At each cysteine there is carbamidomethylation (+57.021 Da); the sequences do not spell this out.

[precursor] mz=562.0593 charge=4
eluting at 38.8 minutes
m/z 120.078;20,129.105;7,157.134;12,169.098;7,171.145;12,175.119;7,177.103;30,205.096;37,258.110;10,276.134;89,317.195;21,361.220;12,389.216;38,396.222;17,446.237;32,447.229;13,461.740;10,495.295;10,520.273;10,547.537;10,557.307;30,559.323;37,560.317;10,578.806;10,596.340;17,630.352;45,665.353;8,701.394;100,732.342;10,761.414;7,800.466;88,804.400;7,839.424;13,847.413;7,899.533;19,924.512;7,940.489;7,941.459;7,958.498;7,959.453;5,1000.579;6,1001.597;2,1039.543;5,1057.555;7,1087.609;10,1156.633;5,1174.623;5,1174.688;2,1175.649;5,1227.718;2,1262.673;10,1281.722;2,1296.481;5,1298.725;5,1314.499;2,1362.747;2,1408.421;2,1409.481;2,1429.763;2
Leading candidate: GFAIPAINVTSSSTVVAALEAAR
P(correct): 99%
Mods: none
Chemical formula: C99H165N27O32
Share of listed intensity explained: 72%
Bonds covered: 16 of 22
Peak labels:
m/z 120.078: Imm-F
m/z 169.098: internal-PA
m/z 175.119: y1
m/z 177.103: a2
m/z 205.096: b2
m/z 276.134: b3
m/z 317.195: y3
m/z 389.216: b4
m/z 396.222: internal-PAIN
m/z 446.237: y4
m/z 495.295: internal-PAINV
m/z 557.307: b6
m/z 559.323: y5
m/z 596.340: internal-PAINVT
m/z 630.352: y6
m/z 701.394: y7
m/z 800.466: y8
m/z 899.533: y9
m/z 1000.579: y10
m/z 1087.609: y11
m/z 1156.633: y12-H2O
m/z 1174.623: y12
m/z 1362.747: y14

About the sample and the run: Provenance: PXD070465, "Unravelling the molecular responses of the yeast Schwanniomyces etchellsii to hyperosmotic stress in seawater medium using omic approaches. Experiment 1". Conditions of this sample: organism: Schwanniomyces etchellsii; strain: CECT 11406; material: yeast cells. Digestion enzyme: trypsin. Source instrument: TripleTOF 6600+.